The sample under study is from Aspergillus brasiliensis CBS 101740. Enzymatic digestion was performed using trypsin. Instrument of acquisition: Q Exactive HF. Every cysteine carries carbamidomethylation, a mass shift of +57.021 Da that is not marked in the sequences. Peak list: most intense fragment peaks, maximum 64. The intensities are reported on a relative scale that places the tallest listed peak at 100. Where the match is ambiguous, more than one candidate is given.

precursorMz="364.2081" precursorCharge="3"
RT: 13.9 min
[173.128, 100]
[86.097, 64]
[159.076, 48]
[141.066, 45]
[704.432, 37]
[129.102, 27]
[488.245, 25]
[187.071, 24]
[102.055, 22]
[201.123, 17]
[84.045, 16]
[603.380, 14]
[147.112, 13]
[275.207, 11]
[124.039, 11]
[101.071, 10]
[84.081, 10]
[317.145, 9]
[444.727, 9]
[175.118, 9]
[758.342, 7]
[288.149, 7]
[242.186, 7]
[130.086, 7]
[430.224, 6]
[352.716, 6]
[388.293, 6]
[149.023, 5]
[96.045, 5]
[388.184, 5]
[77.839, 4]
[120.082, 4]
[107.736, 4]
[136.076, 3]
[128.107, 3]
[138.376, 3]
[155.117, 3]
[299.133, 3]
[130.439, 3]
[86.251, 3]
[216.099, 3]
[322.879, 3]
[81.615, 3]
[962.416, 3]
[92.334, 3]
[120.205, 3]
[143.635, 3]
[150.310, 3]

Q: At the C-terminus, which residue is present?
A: K = lysine.

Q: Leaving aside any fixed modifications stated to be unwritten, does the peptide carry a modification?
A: No, there is none to report.

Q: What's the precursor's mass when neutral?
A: 1089.602 Da, i.e. (m/z − 1.00728) × 3.

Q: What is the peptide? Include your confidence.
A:
  GESITSQLKK	high, 99%

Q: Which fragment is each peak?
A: y1 147.112; y2 275.207; y3 388.293; y5 603.380; y6 704.432; y6++ 352.716; b2 187.071; y1-H2O 129.102; y1-NH3 130.086; a2 159.076; internal TSQ-H2O 299.133; internal TSQ 317.145; imm(E-H2O) 84.045; imm(K-NH3) 84.081; imm(L/I) 86.097; imm(Q) 101.071; imm(E) 102.055

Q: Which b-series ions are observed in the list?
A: b2.

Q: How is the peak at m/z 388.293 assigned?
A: Ion y3 is the peak at m/z 388.293: the last 3 residues (LKK), charge 1+.

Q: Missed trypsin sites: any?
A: 1 left uncut: after K9.

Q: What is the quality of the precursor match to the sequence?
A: With a calculated m/z of 364.2083, the error comes to -0.5 ppm.